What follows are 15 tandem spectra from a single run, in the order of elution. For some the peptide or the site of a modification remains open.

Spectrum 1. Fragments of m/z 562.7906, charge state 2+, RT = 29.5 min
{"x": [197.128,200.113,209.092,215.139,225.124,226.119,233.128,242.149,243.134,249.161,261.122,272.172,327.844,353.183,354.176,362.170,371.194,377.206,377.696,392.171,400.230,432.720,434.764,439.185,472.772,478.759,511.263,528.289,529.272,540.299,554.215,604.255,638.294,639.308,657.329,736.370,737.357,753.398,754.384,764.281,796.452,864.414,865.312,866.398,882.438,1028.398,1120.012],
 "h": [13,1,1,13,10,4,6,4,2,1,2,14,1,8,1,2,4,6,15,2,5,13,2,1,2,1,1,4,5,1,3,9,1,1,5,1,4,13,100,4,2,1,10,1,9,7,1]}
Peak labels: y6+ = 754.38; y6++ = 377.70; y2+ = 272.17; a2+ = 215.14; b2-H2O+ = 225.12; y7+ = 882.44; b3-H2O+ = 353.18; y5+ = 657.33; y3+ = 400.23; b3+ = 371.19; y4+ = 528.29; y6-NH3+ = 737.36; internal-LQ = 242.15; internal-QP = 226.12; b2+ = 243.13; y4-NH3+ = 511.26; internal-QQP = 354.18
Interpretation: ELQPQ(+0.98)QQPR 0.60 or ELQPQQ(+0.98)QPR 0.40
Localization is not certain.

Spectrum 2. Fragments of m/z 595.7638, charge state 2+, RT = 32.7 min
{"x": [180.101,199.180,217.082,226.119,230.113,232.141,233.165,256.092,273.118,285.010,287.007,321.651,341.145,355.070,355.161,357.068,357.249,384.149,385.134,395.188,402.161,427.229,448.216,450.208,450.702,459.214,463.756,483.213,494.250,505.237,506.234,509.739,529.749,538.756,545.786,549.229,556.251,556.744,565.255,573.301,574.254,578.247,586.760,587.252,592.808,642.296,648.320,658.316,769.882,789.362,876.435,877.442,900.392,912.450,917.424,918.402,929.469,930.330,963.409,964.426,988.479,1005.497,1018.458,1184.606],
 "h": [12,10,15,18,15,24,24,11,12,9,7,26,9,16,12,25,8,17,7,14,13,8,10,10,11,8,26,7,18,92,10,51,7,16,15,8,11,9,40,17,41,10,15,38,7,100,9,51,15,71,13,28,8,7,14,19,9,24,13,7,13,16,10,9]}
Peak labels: y6+ = 642.30; y5+ = 505.24; y7+ = 789.36; y9++ = 509.74; p-NH3++ = 587.25; y6++ = 321.65; y2+ = 232.14; b3-H2O+ = 384.15; internal-SE = 217.08; p-H2O++ = 586.76; internal-TQ = 230.11; y8+ = 917.42; y7++ = 395.19; b3+ = 402.16; b2-H2O+ = 256.09; y8-NH3++ = 450.70; y8-H2O++ = 450.21; y4+ = 448.22; y8-NH3+ = 900.39; b4+ = 549.23; y8++ = 459.21; b3-NH3+ = 385.13
Interpretation: (+43.01)-ETQFHGSEGR 0.99

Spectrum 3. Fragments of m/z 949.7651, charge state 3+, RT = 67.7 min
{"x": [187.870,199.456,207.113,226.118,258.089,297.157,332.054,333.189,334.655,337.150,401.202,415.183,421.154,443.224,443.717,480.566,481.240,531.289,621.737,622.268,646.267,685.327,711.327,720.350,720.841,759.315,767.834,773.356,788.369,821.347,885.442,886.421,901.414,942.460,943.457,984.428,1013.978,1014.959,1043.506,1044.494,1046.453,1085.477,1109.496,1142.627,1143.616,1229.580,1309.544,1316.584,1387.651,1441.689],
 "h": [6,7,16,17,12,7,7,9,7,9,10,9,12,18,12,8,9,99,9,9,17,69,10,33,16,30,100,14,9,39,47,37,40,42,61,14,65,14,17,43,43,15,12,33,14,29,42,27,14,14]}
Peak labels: y5+ = 531.29; y14-H2O++ = 685.33; y21++ = 1013.98; y8+ = 885.44; b10+ = 1046.45; y9+ = 942.46; y18++ = 901.41; b7+ = 821.35; y12+ = 1229.58; y13+ = 1316.58; y8++ = 443.22; internal-PC(+57.02)YPGA = 646.27; internal-PQ = 226.12; y10+ = 1043.51; y14+ = 1387.65; internal-PC(+57.02)Y = 421.15; internal-PC(+57.02) = 258.09; b4+ = 401.20; internal-PSTE = 415.18; y3+ = 333.19
Interpretation: VTEAPC(+57.02)YPGAPSTEASGQ(+0.98)TGPQEPTSAR 0.50 or VTEAPC(+57.02)YPGAPSTEASGQTGPQ(+0.98)EPTSAR 0.40
Localization is not certain.

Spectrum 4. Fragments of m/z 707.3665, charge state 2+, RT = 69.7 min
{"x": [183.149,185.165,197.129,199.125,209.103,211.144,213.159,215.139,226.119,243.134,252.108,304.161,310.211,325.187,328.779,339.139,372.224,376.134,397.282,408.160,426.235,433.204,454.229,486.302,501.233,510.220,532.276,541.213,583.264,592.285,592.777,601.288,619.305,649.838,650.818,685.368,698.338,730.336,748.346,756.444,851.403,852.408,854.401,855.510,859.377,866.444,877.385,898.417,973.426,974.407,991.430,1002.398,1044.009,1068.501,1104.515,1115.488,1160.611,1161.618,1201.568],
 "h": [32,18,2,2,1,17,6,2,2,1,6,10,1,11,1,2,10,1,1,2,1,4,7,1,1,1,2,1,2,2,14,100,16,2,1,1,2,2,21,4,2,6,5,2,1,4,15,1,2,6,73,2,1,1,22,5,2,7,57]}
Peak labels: y10++ = 601.29; y8+ = 991.43; y10+ = 1201.57; internal-PL-CO = 183.15; y9+ = 1104.52; y6+ = 748.35; a2+ = 185.17; internal-PL = 211.14; y5+ = 619.31; y7+ = 877.39; y10-NH3++ = 592.78; internal-PLN = 325.19; y2+ = 304.16; internal-PLNQ(+0.98) = 454.23; b2+ = 213.16; y8-NH3+ = 974.41; y3+ = 433.20; y6-H2O+ = 730.34; y4+ = 532.28; internal-VP = 197.13; y10-H2O++ = 592.29; y8-H2O+ = 973.43; y7-H2O+ = 859.38; y11++ = 650.82; b3+ = 310.21
Interpretation: LVPLNQ(+0.98)ESVEER 0.99

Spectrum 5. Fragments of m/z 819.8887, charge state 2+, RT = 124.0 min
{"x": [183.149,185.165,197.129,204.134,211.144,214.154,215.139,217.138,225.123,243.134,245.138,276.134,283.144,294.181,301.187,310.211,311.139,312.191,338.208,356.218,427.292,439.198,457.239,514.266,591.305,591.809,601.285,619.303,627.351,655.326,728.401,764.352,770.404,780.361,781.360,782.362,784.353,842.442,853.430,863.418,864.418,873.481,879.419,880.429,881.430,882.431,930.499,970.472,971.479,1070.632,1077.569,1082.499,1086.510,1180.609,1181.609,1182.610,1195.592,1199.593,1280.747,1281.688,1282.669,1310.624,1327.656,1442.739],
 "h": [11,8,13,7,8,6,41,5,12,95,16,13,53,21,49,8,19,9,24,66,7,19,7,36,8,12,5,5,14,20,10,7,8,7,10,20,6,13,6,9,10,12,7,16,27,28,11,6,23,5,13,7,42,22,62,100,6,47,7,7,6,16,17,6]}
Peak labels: a2+ = 283.14; y10+ = 1199.59; y9+ = 1086.51; y4+ = 514.27; y8+ = 971.48; y2+ = 294.18; y11-H2O++ = 655.33; b2+ = 311.14; b3+ = 439.20; y11+ = 1327.66; y11-NH3+ = 1310.62; y5+ = 627.35; y7+ = 842.44; y6+ = 728.40
Interpretation: YFQLDENTIGYFK selected as M+1 0.90

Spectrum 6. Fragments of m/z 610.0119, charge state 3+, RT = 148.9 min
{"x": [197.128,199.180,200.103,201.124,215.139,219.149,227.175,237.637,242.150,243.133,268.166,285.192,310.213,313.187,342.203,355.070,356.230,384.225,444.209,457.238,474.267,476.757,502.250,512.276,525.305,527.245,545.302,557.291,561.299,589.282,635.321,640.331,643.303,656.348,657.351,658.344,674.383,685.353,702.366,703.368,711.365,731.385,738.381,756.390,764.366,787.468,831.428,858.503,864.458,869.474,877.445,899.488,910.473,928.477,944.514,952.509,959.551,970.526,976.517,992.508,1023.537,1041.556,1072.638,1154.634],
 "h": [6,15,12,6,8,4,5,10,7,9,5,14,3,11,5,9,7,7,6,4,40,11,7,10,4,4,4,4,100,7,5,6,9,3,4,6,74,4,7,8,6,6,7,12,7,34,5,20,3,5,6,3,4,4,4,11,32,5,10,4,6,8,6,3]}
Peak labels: y5+ = 561.30; y6+ = 674.38; y4+ = 474.27; y7+ = 787.47; y9+ = 959.55; y8+ = 858.50; internal-LI-CO = 199.18; a4+ = 285.19; b9+ = 756.39; b3+ = 200.10; b11-H2O+ = 952.51; b4+ = 313.19; y4++ = 237.64; b8+ = 643.30; internal-IT = 215.14; b12+ = 1041.56; b5+ = 384.23; a5+ = 356.23; internal-AGL = 242.15; b9-H2O+ = 738.38; b12-H2O+ = 1023.54; internal-IT-H2O = 197.13; internal-IS = 201.12; y10+ = 1072.64; b11+ = 970.53; internal-LI = 227.18; b10+ = 869.47; internal-DLI = 342.20; y4-NH3+ = 457.24; y6-NH3+ = 657.35; b13+ = 1154.63
Interpretation: AAGLAGSDLITALISPTTR 0.99

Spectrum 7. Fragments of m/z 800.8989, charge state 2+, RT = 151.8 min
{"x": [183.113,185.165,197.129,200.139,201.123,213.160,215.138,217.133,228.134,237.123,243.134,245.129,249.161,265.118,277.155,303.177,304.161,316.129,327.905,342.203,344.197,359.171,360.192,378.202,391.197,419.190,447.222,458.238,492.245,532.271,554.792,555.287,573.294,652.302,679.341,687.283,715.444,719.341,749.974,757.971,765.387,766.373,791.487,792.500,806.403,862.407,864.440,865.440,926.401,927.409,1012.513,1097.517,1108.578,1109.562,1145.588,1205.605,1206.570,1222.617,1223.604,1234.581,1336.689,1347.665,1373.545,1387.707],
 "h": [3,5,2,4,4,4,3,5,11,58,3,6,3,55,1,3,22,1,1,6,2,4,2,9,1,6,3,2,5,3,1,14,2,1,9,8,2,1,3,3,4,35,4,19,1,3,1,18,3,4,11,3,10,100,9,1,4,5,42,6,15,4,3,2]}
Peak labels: y9+ = 1109.56; a2+ = 237.12; b2+ = 265.12; y10+ = 1223.60; y6+ = 766.37; y2+ = 304.16; y7+ = 865.44; y11+ = 1336.69; y9++ = 555.29; y8+ = 1012.51; internal-IN = 228.13; y5+ = 679.34; b3+ = 378.20; internal-PF = 245.13; y3+ = 419.19; internal-PF-CO = 217.13; b4+ = 492.25; internal-NPF = 359.17; internal-IN-CO = 200.14; y10-NH3+ = 1206.57; y4+ = 532.27; internal-YI-CO = 249.16; b3-H2O+ = 360.19; internal-NPFV = 458.24; internal-PFV = 344.20; y10-H2O+ = 1205.61; internal-YI = 277.16; b6-NH3+ = 719.34; internal-YIN = 391.20
Interpretation: TYINPFVSFIDQ(+0.98)R 0.70 or TYINPFVSFLDQ(+0.98)R 0.25
I/L variants: identical fragment masses.

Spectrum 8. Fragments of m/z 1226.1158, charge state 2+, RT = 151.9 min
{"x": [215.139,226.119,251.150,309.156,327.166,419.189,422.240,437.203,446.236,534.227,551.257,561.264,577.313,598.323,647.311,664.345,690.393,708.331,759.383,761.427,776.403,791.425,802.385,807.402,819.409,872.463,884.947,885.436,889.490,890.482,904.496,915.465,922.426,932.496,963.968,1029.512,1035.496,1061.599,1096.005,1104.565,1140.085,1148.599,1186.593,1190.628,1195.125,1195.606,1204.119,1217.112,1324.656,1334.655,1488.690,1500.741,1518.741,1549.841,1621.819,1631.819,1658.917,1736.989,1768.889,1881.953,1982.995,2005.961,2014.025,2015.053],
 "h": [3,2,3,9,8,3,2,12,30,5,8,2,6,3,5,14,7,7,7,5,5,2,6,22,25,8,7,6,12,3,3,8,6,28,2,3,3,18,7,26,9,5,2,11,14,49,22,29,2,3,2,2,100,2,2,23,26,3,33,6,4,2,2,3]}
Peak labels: y14+ = 1518.74; y16+ = 1768.89; y4+ = 446.24; p-NH3++ = 1217.11; b8+ = 932.50; y20++ = 1104.57; b7+ = 819.41; y15+ = 1631.82; y7+ = 807.40; b6-H2O+ = 664.35; internal-PQT-H2O = 309.16; y21++ = 1140.09; internal-PQT = 327.17; b5-H2O+ = 551.26; b8-NH3+ = 915.47; y6+ = 708.33; internal-PQTIHL = 690.39; y16++ = 884.95; internal-PQTIH = 577.31; y17+ = 1881.95; b7-NH3+ = 802.39; y8+ = 922.43; y10+ = 1148.60; y18+ = 1983.00; internal-TI = 215.14; a8+ = 904.50; internal-IH = 251.15; y12+ = 1334.66; y9+ = 1035.50; b19-H2O++ = 1029.51; y5+ = 561.26; y14-H2O+ = 1500.74; internal-PQ = 226.12
Interpretation: (+43.01)-QAPQTIHLPSGEILDVFDAAER selected as M+1 0.90

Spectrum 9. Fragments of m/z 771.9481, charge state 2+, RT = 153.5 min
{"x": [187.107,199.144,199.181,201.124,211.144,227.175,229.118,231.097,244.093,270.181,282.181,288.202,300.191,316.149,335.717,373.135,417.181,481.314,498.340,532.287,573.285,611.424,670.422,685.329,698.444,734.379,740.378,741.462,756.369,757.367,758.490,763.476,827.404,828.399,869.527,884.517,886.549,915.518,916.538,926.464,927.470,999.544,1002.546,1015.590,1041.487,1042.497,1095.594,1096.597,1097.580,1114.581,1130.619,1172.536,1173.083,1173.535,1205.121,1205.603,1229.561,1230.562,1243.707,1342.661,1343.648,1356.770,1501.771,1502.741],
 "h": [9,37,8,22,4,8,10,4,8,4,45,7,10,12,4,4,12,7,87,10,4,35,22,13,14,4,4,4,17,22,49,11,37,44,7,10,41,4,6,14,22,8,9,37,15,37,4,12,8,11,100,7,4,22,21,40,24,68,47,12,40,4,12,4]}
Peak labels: y9+ = 1130.62; y4+ = 498.34; y6+ = 758.49; y10+ = 1243.71; b3-H2O+ = 282.18; y7+ = 886.55; y8+ = 1015.59; y5+ = 611.42; b3+ = 300.19; b2+ = 187.11; y2+ = 288.20; y4-NH3+ = 481.31; y7-NH3+ = 869.53; y6-NH3+ = 741.46; internal-N(+0.98)EQ = 373.14
Interpretation: VSLLN(+0.98)EQFLPLIR 0.99

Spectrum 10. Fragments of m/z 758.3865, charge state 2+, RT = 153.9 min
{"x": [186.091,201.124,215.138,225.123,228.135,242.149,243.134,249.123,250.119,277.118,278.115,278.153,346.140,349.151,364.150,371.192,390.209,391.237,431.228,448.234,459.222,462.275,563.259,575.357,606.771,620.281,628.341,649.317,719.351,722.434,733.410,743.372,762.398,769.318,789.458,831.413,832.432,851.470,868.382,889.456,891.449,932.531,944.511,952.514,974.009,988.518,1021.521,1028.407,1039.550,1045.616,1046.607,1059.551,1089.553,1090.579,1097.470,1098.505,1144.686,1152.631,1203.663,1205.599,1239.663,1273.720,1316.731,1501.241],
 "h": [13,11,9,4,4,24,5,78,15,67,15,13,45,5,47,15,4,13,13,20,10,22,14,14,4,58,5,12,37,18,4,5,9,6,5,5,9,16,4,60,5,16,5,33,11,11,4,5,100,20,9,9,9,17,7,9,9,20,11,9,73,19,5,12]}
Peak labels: y9+ = 1039.55; a2+ = 249.12; y11+ = 1239.66; b2+ = 277.12; b3+ = 364.15; b3-H2O+ = 346.14; y8+ = 952.51; y4+ = 462.28; y10+ = 1152.63; y7+ = 851.47; y5+ = 575.36; y2+ = 278.15; y3+ = 391.24; internal-SI = 201.12; b4-H2O+ = 459.22
Interpretation: FQ(+0.98)SISTEFLALMK 0.99

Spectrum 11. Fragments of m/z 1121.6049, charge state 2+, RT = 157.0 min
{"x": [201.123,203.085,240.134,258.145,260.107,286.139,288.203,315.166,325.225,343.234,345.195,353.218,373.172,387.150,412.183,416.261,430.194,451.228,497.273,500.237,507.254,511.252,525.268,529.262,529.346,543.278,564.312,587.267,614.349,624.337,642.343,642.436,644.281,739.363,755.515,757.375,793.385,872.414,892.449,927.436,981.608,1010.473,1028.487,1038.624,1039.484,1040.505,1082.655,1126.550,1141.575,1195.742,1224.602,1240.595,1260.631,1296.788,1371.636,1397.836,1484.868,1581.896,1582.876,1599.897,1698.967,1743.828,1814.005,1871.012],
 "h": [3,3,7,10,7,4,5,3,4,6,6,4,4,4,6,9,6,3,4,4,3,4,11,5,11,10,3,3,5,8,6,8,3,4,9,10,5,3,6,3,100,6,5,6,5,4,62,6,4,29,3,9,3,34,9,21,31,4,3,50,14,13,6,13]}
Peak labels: y8+ = 981.61; y9+ = 1082.66; y14+ = 1599.90; y11+ = 1296.79; y13+ = 1484.87; y10+ = 1195.74; y12+ = 1397.84; y15+ = 1698.97; y17+ = 1871.01; b6-H2O+ = 525.27; y4+ = 529.35; b3+ = 258.15; b6+ = 543.28; b8+ = 757.38; y3+ = 416.26; y6+ = 755.52; y5+ = 642.44; b7-H2O+ = 624.34; b3-H2O+ = 240.13; y16+ = 1814.01; b7+ = 642.34; b11-H2O+ = 1028.49; a7+ = 614.35; y2+ = 288.20; b12-H2O+ = 1141.58; b8-H2O+ = 739.36; internal-LGD = 286.14; internal-SLGD = 373.17; b4-H2O+ = 353.22; y14-H2O+ = 1581.90; internal-GDVD = 387.15; b10-H2O+ = 927.44; y14-NH3+ = 1582.88; internal-GSLG = 315.17; b13+ = 1260.63; internal-SL = 201.12
Interpretation: LGSLGDVDSTTLTPELLLQIR selected as M+1 0.90

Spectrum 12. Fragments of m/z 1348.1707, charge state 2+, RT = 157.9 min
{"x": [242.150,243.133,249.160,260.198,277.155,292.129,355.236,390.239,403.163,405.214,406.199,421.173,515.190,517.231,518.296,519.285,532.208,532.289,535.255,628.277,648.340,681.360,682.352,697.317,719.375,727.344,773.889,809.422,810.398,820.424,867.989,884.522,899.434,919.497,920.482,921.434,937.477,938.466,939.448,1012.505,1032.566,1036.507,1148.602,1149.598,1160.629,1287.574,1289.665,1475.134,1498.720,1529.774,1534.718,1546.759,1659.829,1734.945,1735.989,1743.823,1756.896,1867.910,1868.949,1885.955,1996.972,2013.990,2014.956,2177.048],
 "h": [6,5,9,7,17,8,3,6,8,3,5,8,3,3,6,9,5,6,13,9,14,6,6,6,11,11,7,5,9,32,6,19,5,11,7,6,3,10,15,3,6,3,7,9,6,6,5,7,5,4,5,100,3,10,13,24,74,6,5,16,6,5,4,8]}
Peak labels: y13+ = 1546.76; y15+ = 1756.90; y7+ = 820.42; b2+ = 277.16; y16+ = 1885.96; y5+ = 648.34; y4+ = 535.26; y6+ = 719.38; internal-PC(+57.02)EQLV = 727.34; y8+ = 919.50; b7+ = 938.47; b9+ iso1 = 1149.60; internal-PC(+57.02)EQL = 628.28; a2+ = 249.16; internal-YQE = 421.17; internal-QY = 292.13; internal-YQE-H2O = 403.16; y18+ = 2177.05; y2+ = 260.20; b9+ = 1148.60; y13++ = 773.89; b3+ = 390.24; b4+ = 518.30; y17-NH3+ = 1996.97; b7-NH3+ = 921.43; b5+ = 681.36; y9+ = 1032.57; y10+ = 1160.63; y16-H2O+ = 1867.91; internal-LQ = 242.15; y17+ = 2013.99; y16-NH3+ = 1868.95; y11+ = 1289.67; b6+ = 809.42; b12+ = 1534.72; internal-PC(+57.02)EQ = 515.19; internal-LLQ = 355.24; internal-LQY = 405.21; y14+ = 1659.83
Interpretation: YLLQYQEPIPC(+57.02)EQLVTALC(+57.02)DIK selected as M+1 0.70 or YLLQ(+0.98)YQEPIPC(+57.02)EQLVTALC(+57.02)DIK 0.15 or none of these 0.15
The 1 Da shift has two readings: isotope or deamidation.

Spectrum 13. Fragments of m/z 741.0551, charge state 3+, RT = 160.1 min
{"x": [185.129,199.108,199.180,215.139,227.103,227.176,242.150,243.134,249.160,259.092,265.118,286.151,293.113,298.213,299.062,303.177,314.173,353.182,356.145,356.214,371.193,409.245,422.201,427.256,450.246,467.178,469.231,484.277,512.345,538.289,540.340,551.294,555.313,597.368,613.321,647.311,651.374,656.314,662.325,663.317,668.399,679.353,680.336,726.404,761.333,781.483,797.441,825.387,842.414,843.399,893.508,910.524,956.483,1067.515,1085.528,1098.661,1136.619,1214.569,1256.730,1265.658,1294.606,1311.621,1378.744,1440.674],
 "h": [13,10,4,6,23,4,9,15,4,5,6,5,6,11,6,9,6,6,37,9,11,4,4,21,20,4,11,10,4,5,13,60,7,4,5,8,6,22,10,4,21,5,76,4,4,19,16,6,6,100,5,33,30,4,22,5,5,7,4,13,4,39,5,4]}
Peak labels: y6+ = 843.40; y5+ = 680.34; y4+ = 551.29; y10+ = 1311.62; internal-EPE = 356.15; b8+ = 910.52; y7+ = 956.48; internal-EP = 227.10; y8+ = 1085.53; y10++ = 656.31; b4+ = 427.26; b6+ = 668.40; y3+ = 450.25; b7+ = 781.48; internal-LE = 243.13; b5+ = 540.34; b2+ = 185.13; b11+ = 1265.66; internal-LEPE = 469.23; internal-ELQ = 371.19; b3+ = 298.21; y5-H2O+ = 662.33; internal-LELQ = 484.28; internal-EP-CO = 199.11; y2+ = 303.18; internal-LQ = 242.15; y10-H2O++ = 647.31; y9+ = 1214.57; b6-NH3+ = 651.37; internal-ELQ-H2O = 353.18; internal-YQ(+0.98) = 293.11; y6-H2O+ = 825.39; internal-YQ(+0.98)-CO = 265.12; internal-LE-CO = 215.14; b12+ = 1378.74; internal-EE = 259.09; b10+ = 1136.62; y2-NH3+ = 286.15; a5+ = 512.35; b4-H2O+ = 409.25; internal-LL-CO = 199.18; internal-LL = 227.18; y10-NH3+ = 1294.61; y8-H2O+ = 1067.52; y11+ = 1440.67; y6++ = 422.20; internal-PEELYQ(+0.98) = 761.33
Interpretation: ALLELQLEPEELYQ(+0.98)TFQR 0.99

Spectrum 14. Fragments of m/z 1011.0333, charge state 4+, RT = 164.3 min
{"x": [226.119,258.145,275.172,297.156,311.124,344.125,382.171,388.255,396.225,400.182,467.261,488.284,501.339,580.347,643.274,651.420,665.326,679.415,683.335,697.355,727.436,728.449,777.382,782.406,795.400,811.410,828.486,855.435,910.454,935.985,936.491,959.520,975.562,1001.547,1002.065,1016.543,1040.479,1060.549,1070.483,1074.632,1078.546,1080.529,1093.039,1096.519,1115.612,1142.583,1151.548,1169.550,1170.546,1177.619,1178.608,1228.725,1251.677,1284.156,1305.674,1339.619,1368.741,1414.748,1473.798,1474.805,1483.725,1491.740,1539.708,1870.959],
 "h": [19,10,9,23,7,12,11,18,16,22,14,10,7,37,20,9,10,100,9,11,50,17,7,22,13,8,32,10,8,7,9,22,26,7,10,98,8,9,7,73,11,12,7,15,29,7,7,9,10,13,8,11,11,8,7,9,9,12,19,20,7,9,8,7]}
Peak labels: b7+ = 679.42; y9+ = 1016.54; b11+ = 1074.63; y6+ = 727.44; b6+ = 580.35; y7+ = 828.49; y10+ = 1115.61; b10+ = 975.56; b3+ = 297.16; internal-PSSQ = 400.18; y8+ = 959.52; b15+ iso1 = 1474.81; internal-PMDLGE = 643.27; b15+ = 1473.80; b2+ = 226.12; y3+ = 388.26; internal-VPQA = 396.23; b5+ = 467.26; y13+ = 1414.75; internal-PMD = 344.13; y2-NH3+ = 258.15; y17++ iso1 = 936.49; a7+ = 651.42; y2+ = 275.17; y25++ = 1284.16; y17+ = 1870.96; y4+ = 501.34; y21++ = 1093.04; y22++ = 1142.58; y17++ = 935.99
Interpretation: PQAGLIVPQAVPSSQPSVVGAGEPMDLGELVGMTPEIIQK selected as M+1 0.85 or none of these 0.15

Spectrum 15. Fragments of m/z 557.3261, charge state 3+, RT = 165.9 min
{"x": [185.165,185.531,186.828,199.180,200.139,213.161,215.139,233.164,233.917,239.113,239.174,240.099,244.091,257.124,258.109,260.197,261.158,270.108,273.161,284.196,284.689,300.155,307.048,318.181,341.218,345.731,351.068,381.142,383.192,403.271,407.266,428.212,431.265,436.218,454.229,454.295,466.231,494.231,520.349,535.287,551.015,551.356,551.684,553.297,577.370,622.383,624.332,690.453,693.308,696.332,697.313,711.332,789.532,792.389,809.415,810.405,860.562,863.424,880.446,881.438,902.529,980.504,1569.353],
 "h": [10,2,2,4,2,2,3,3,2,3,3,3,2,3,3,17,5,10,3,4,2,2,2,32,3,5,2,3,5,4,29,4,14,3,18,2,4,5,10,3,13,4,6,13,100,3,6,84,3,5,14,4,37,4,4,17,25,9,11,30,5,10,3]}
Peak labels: y5+ = 577.37; y6+ = 690.45; y7+ = 789.53; internal-GIF = 318.18; b9+ = 881.44; y3+ = 407.27; y8+ = 860.56; internal-VQ(+0.98)QP = 454.23; b8+ = 810.41; y2+ = 260.20; b7+ = 697.31; internal-LGIF = 431.27; internal-PDGLAV = 553.30; b10+ = 980.50; internal-PDG = 270.11; y4+ = 520.35; internal-VL-CO = 185.17; b9-H2O+ = 863.42; internal-IF = 261.16; y6++ = 345.73; internal-PDGL = 383.19; b4+ = 428.21; internal-LAV = 284.20; b8-H2O+ = 792.39; internal-Q(+0.98)Q = 258.11; internal-IF-CO = 233.16; internal-GLAV = 341.22; b3+ = 300.16; internal-VL = 213.16
Interpretation: AVQ(+0.98)QPDGLAVLGIFLK 0.95 or AVQQ(+0.98)PDGLAVLGIFLK 0.05
Localization is not certain.

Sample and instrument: The biological source of the sample is Homo sapiens. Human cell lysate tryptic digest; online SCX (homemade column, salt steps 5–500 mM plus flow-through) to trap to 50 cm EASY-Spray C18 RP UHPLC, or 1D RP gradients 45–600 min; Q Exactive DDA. Conditions of this sample: run type: fraction series; material: cell lysate tryptic digest; method: 2D SCX-RP UHPLC-MS/MS, long gradients; fraction: SCX 20 mM salt step. The protease here was trypsin. Acquired with HCD fragmentation.